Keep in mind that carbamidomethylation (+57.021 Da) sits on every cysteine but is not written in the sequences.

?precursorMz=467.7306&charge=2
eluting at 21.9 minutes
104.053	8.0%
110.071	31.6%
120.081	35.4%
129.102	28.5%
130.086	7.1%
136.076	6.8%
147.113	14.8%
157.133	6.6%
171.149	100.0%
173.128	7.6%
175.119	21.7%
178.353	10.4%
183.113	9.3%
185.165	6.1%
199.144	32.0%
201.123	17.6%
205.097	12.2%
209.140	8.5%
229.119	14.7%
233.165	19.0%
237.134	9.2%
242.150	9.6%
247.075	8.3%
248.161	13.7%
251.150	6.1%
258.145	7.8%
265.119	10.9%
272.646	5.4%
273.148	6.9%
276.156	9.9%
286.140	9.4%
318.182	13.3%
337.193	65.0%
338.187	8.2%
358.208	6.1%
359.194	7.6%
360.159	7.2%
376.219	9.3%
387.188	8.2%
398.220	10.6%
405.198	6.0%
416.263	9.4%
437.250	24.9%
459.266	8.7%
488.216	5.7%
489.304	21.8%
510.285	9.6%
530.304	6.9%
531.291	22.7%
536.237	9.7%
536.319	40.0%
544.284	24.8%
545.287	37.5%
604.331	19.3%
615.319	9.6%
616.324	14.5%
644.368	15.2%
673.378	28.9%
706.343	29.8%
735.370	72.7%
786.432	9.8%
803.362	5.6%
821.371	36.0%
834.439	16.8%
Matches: {"IDGLMEEK": 0.99}
Modifications: none; Molecular formula: C39H67N9O15S; Mass error: -1.2 ppm; Backbone bonds with an ion: 7 of 7; Precursor neutral mass: 933.447 Da; Stretches of unproven order: none
Fragment matches: 147.113 [y1], 276.156 [y2], 405.198 [y3], 536.237 [y4], 706.343 [y6], 821.371 [y7], 229.119 [b2], 286.140 [b3], 129.102 [y1-H2O], 130.086 [y1-NH3], 387.188 [y3-H2O], 803.362 [y7-H2O], 201.123 [a2], 258.145 [a3], 104.053 [immonium M]
Apparently also in the isolation window: FLHVVYR, 2+, precursor 467.27. Ions: 175.119 [y1], 398.220 [b3], 437.250 [y3], 536.319 [y4], 673.378 [y5]

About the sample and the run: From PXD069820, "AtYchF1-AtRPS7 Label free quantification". The sample was obtained from Arabidopsis thaliana. Conditions of this sample: material: whole seedlings; time: 11 days old. Protease used: trypsin. Precursors were fragmented using HCD; instrument: Orbitrap Fusion Lumos.